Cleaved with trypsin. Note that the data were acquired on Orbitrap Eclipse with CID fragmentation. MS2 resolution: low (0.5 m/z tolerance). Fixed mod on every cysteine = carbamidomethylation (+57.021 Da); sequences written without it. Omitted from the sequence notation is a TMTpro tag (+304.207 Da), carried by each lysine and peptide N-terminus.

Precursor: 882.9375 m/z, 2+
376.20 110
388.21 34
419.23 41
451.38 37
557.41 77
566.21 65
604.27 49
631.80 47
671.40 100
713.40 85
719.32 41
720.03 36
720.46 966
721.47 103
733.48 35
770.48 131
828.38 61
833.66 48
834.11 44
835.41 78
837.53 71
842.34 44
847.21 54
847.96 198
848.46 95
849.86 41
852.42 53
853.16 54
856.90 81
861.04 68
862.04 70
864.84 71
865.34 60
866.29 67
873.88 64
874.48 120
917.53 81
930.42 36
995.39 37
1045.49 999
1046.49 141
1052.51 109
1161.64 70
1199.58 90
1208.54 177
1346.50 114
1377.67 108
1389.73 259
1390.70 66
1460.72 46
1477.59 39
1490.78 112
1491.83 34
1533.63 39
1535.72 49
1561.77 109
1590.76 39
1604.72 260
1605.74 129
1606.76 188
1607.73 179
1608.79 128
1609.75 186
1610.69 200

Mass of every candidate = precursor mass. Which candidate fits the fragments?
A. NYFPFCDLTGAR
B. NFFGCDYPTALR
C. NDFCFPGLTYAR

Option: B; peptide: NFFGCDYPTALR.

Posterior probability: 99%
Matched peaks: 419.23 [b(1)], 557.41 [y(5)], 566.21 [b(2)], 713.40 [b(3)], 720.46 [y(6)], 721.47 [y(6) iso1], 770.48 [b(4)], 835.41 [y(7)], 873.88 [prec-H2O²⁺], 930.42 [b(5)], 995.39 [y(8)], 1045.49 [b(6)], 1046.49 [b(6) iso1], 1052.51 [y(9)], 1199.58 [y(10)], 1208.54 [b(7)], 1346.50 [y(11)], 1460.72 [b(10)-NH3], 1477.59 [b(10)], 1590.76 [b(11)]